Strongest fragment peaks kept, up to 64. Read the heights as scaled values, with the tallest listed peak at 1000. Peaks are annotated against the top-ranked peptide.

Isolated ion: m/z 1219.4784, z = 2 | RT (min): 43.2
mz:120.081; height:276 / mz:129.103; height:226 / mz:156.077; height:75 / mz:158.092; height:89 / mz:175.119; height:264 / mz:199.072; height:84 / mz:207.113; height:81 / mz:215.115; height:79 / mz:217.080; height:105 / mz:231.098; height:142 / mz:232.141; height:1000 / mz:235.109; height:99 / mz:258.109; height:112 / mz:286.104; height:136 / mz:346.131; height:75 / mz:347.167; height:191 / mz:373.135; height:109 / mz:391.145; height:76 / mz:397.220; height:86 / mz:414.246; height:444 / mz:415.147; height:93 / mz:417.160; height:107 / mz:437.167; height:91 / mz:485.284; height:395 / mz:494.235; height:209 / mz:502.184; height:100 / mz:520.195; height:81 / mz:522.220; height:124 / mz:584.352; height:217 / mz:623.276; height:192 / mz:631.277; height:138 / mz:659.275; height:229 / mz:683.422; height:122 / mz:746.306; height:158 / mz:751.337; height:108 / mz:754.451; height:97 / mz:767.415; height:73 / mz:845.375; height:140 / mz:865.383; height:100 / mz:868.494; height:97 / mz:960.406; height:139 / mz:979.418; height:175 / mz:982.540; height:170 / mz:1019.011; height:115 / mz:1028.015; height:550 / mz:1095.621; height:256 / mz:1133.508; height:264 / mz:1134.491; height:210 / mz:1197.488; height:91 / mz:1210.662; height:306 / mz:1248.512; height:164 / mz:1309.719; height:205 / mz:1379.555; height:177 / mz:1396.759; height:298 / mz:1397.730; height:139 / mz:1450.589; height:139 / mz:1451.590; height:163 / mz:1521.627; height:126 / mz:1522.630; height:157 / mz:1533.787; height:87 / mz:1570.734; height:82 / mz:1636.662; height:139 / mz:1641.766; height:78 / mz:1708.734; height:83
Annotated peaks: 175.119 y1 | 232.141 y2 | 347.167 y3 | 494.235 y4 | 623.276 y5 | 751.337 y6 | 865.383 y7 | 979.418 y8 | 1197.488 y10 | 235.109 b2 | 437.167 b4 | 158.092 y1-NH3 | 215.115 y2-NH3 | 1636.662 y15-CH4SO | 207.113 a2 | 258.109 internal ADA | 391.145 internal SSDT | 417.160 internal DTEA | 120.081 immonium F
Best hit: FSSDTEADAAMDAM[Oxidation]NNQEFDGR, 90%; FSSDTEADAAM[Oxidation]DAMNNQEFDGR, 10%
The fragments leave the site open.
Monoisotopic mass: 2436.9434 Da; Error: -0.5 ppm; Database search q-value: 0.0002; Measured neutral mass: 2436.942 Da; Order not fixed by the main ion series: F1-S2, S3-D4, T5-D12, A13-M14

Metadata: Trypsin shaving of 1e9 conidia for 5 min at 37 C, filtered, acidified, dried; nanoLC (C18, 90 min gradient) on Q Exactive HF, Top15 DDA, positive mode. Sample conditions: material: conidial surface peptides (trypsin shaving); medium: potato dextrose agar. Digest: trypsin. Run on Q Exactive HF.